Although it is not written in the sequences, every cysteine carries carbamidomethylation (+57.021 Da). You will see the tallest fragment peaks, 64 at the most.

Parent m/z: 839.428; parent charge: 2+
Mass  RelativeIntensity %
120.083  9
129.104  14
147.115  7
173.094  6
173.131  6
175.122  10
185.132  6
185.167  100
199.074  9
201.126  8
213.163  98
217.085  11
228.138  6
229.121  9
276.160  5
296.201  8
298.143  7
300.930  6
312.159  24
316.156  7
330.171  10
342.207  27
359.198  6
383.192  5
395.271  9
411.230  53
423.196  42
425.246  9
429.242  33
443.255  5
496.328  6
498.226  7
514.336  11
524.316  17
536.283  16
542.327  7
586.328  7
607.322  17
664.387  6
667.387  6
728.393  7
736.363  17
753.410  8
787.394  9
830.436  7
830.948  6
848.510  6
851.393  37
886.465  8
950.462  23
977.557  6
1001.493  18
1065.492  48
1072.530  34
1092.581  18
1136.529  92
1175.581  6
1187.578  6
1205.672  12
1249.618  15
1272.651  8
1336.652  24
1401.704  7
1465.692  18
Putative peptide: LVESIADVDEAIM(+15.99)EK (confidence 0.99)
Calculated monoisotopic mass: 1676.8179 Da | Explained intensity: 82% | Cleavages seen: 13 of 14 | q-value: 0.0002 | From protein: Elongation factor G (fusA, A0A1D2JVD7) | Organism: Brochothrix thermosphacta | Observed mass: 1676.841 Da | Residues the ladder does not order: L1-V2
Fragment ions:
- y1-H2O, 129.104
- y1, 147.115
- SI-CO internal, 173.131
- IA internal, 185.132
- a2, 185.167
- ES-H2O internal, 199.074
- SI internal, 201.126
- b2, 213.163
- ES internal, 217.085
- VE internal, 229.121
- y2, 276.160
- VES-H2O internal, 298.143
- ESI-H2O internal, 312.159
- VES internal, 316.156
- ESI internal, 330.171
- b3, 342.207
- y3-CH4SO, 359.198
- b4-H2O, 411.230
- y3, 423.196
- b4, 429.242
- b5-H2O, 524.316
- y4, 536.283
- b5, 542.327
- y5, 607.322
- b7, 728.393
- y6, 736.363
- y7-CH4SO, 787.394
- y7, 851.393
- y8-CH4SO, 886.465
- y8, 950.462
- y9-CH4SO, 1001.493
- y9, 1065.492
- y10-CH4SO, 1072.530
- y10, 1136.529
- y11, 1249.618
- y12-CH4SO, 1272.651
- y12, 1336.652
- y13-CH4SO, 1401.704
- y13, 1465.692

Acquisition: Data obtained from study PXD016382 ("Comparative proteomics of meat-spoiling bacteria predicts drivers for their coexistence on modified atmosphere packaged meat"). The sample: material: bacterial cells; medium: meat simulation medium; time: exponential growth phase. Digestion: trypsin. Acquisition: HCD on Q Exactive HF-X.